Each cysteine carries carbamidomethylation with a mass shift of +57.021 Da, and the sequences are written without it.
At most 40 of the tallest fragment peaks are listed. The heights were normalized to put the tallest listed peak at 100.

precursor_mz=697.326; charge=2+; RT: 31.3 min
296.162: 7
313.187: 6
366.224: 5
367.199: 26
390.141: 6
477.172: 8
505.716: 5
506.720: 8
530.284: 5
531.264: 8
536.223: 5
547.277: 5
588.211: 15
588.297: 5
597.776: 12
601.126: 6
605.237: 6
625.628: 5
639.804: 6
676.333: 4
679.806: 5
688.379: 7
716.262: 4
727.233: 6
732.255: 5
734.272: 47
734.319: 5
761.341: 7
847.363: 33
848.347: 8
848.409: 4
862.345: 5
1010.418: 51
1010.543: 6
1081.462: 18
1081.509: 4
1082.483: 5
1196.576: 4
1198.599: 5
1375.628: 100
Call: QALAYLEQSY(+79.97)K
Match confidence: 99%
PTMs: phosphorylation on Y10 | Chemical formula: C60H93N14O22P | Explained intensity: 52% | Observed mass: 1392.637 Da
Ions assigned: {"390.141": "y2", "477.172": "y3", "605.237": "y4", "734.272": "y5", "847.363": "y6", "1010.418": "y7", "505.716": "y7++", "1081.462": "y8", "597.776": "y9++", "313.187": "b3", "547.277": "b5", "588.211": "y4-NH3", "716.262": "y5-H2O", "296.162": "b3-NH3", "367.199": "b4-NH3"}

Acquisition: The sample comes from Homo sapiens. The sample: strain: HEK293T; material: cell lysate; extract: TiO2 phosphopeptide enrichment. Digestion was done with trypsin.